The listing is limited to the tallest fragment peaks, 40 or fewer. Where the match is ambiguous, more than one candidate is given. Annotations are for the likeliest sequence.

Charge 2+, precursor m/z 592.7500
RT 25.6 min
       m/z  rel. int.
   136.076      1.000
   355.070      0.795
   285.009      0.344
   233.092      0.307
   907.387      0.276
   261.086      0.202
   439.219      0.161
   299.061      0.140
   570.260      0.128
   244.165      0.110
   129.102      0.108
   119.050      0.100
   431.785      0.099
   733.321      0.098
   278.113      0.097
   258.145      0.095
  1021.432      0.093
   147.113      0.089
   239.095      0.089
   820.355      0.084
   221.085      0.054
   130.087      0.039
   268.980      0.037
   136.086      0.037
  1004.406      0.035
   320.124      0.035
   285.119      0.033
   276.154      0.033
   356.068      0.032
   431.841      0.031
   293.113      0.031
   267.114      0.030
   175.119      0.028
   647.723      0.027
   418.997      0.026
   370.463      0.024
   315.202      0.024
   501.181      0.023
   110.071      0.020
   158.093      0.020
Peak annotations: 147.113 y1, 276.154 y2, 439.219 y3, 570.260 y4, 733.321 y5, 820.355 y6, 907.387 y7, 1021.432 y8, 278.113 b2, 129.102 y1-H2O, 130.087 y1-NH3, 258.145 y2-H2O, 1004.406 y8-NH3, 261.086 b2-NH3, 293.113 YE internal, 136.076 immonium Y
Putative IDs:
#1 YNSSYMYEK | secure
Formula: C53H73N11O18S | Monoisotopic mass: 1183.4856 Da | Backbone bonds with an ion: 8 of 8 | Residues the ladder does not order: none

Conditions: The analysed material came from Homo sapiens. Frag. method: HCD.